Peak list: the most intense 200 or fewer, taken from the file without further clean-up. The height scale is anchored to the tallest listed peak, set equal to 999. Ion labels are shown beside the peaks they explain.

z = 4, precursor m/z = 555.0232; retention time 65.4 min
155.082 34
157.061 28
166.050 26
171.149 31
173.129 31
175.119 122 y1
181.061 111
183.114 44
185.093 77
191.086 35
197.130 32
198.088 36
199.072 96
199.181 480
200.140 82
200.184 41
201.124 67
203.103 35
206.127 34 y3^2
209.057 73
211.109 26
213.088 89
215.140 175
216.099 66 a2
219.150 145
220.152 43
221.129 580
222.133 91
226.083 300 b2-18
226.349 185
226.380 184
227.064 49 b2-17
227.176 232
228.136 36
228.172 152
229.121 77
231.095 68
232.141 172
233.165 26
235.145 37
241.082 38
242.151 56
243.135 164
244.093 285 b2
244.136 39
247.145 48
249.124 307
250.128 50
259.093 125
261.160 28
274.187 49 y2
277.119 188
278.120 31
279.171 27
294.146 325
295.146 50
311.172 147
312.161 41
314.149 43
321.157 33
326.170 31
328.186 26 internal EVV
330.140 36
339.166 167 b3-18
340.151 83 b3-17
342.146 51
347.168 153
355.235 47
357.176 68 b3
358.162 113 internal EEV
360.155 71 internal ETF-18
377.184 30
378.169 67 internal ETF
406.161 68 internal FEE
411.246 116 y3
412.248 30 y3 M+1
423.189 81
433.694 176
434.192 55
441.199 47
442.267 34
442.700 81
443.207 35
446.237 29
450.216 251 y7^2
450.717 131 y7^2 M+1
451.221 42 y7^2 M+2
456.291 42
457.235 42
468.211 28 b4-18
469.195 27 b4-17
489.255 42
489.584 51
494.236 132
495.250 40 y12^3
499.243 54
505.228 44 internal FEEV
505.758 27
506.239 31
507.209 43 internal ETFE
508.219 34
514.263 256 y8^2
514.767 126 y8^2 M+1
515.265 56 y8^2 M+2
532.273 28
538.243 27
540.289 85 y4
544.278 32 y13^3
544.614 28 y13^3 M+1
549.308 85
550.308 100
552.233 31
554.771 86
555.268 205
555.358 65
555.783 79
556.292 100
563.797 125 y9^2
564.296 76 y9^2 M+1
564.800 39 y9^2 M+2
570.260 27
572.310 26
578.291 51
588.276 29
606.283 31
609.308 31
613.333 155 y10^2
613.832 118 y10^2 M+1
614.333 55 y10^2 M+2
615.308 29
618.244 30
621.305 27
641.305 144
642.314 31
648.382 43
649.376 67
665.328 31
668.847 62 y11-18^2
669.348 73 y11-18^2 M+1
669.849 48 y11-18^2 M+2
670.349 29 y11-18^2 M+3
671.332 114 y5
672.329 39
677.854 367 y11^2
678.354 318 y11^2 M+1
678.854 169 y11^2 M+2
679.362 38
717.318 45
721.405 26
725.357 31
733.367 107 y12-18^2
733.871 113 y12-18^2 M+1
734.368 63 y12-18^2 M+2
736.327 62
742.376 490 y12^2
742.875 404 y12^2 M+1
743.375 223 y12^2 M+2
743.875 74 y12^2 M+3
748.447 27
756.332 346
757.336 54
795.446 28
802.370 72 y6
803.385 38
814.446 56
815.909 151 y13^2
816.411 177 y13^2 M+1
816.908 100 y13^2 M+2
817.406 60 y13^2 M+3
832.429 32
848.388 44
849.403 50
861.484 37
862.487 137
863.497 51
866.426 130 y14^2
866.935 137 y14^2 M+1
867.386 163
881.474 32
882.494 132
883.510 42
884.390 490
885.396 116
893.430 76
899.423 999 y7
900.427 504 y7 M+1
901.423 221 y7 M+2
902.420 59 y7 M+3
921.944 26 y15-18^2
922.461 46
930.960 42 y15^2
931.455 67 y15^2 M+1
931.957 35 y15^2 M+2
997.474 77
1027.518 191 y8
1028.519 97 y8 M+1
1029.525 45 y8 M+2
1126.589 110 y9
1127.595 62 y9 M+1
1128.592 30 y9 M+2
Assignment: ENLETFEEVVKPMMEHVR (99%)
Precursor error: +1.4 ppm; Share of listed intensity explained: 47%; Source protein: Hamartin (TSC1, Q92574); Protein's organism: Homo sapiens; Precursor neutral mass: 2216.064 Da; Stretches of unproven order: E1-N2

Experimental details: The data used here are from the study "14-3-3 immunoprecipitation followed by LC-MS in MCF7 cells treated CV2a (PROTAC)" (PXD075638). The sample originates from Homo sapiens. Experimental condition: strain: MCF7; material: cells; extract: pan-14-3-3 immunoprecipitation. Proteins were proteolysed with trypsin. Instrument: Orbitrap Exploris 480 (fragmentation by HCD).